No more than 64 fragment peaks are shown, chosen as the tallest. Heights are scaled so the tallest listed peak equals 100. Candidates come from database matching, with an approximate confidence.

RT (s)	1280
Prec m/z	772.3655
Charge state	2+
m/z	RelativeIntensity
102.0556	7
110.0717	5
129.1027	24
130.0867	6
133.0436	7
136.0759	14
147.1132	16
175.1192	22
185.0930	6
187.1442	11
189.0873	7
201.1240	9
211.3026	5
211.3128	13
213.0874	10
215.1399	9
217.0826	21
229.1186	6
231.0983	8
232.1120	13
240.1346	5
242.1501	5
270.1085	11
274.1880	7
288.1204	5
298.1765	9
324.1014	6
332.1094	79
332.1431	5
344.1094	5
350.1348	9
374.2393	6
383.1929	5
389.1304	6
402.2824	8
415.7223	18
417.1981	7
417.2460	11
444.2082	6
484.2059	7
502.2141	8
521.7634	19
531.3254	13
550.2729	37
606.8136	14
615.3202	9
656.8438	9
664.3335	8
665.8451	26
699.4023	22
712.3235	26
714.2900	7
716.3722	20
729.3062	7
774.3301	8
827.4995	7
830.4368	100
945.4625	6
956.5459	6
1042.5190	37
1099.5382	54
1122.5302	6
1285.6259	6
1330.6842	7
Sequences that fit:
1. SEDLGPDPSDEKVR | 0.99
Formula: C63H102N18O27
Monoisotopic mass: 1542.7162 Da
Error: +0.2 ppm
Explained intensity: 58%
Cleavages seen: 10 of 13
Source protein: Citrate synthase (LOC116294454, A0A6P8HZ75)
Protein positions: 323-336
Neutral mass: 1542.716 Da
Peptide ends: one end was not made by the enzyme
Stretches of unproven order: S1-E2, P8-D10
Ion assignments:
ion	m/z
imm. E	102.0556
y1	175.1192
internal PS	185.0930
a2	189.0873
internal DL-CO	201.1240
internal PD	213.0874
b2	217.0826
internal DL	229.1186
internal GPD	270.1085
y2	274.1880
b3	332.1094
internal DLGP	383.1929
y3	402.2824
y7++	415.7223
b5-H2O	484.2059
b5	502.2141
y9++	521.7634
y4	531.3254
y10++	550.2729
y11++	606.8136
y12++	664.3335
b7	714.2900
y7	830.4368
y8	945.4625
y9	1042.5190
y10	1099.5382

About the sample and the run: Organism(s): Actinia fragacea. Recorded for this sample: extract: SDT buffer protein extract, trypsin digest. The peptides come from proteins digested with trypsin. Acquisition: HCD on Q Exactive HF.